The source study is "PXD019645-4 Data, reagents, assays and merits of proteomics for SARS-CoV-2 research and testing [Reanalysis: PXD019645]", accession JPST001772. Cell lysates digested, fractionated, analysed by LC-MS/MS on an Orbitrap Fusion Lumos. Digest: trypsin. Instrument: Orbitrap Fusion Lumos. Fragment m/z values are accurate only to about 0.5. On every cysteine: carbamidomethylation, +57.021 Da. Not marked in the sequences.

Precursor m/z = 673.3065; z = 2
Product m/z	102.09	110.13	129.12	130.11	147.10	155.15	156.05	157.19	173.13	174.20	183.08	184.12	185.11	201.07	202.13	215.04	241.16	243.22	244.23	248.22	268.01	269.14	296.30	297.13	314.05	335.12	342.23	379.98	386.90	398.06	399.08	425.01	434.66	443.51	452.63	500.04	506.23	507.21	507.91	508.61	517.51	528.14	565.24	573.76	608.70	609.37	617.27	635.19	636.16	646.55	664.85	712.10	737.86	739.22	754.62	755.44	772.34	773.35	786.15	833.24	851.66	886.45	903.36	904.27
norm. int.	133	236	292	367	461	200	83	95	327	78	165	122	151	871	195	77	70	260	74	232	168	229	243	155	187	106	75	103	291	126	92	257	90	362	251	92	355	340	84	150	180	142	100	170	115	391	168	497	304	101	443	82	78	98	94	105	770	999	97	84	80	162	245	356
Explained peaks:
mz,ion
201.07,b2
772.34,y7
635.19,y6
147.10,y1
130.11,y1-NH3
506.23,y5
173.13,a2
129.12,y1-H2O
386.90,y7++
903.36,y8
110.13,Imm-H
248.22,y2
314.05,b3
617.27,y6-H2O
183.08,b2-H2O
102.09,a1
335.12,y3
Possible identities:
* EAIEMHENGSTK - near certain
Molecular formula: C54H88N16O22S; Precursor mass error: +0.3 ppm; Matched intensity: 40%; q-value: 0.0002; Measured neutral mass: 1344.598 Da